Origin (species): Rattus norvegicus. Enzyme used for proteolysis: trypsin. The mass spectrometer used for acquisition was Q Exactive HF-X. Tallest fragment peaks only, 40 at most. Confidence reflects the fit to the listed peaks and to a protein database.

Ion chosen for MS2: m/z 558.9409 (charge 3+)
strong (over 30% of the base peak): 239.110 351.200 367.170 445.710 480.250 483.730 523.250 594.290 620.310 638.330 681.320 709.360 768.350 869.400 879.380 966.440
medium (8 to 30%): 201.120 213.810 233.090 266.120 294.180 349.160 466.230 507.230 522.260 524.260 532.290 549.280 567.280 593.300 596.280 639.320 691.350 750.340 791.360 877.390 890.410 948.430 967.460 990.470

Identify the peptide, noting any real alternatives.
THQISAAPTSSAGDGFK
Confidence in the match: 99%
Could also be: nothing close

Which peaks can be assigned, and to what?
239.11 [b2+] | 294.18 [y2+] | 349.16 [b3-H2O+] | 351.20 [y3+] | 367.17 [b3+] | 466.23 [y4+] | 480.25 [b4+] | 483.73 [y10++] | 523.25 [y5+] | 549.28 [b5-H2O+] | 567.28 [b5+] | 594.29 [y6+] | 596.28 [b13-H2O++] | 620.31 [b6-H2O+] | 638.33 [b6+] | 681.32 [y7+] | 691.35 [b7-H2O+] | 709.36 [b7+] | 750.34 [y8-H2O+] | 768.35 [y8+] | 869.40 [y9+] | 948.43 [y10-H2O+] | 966.44 [y10+]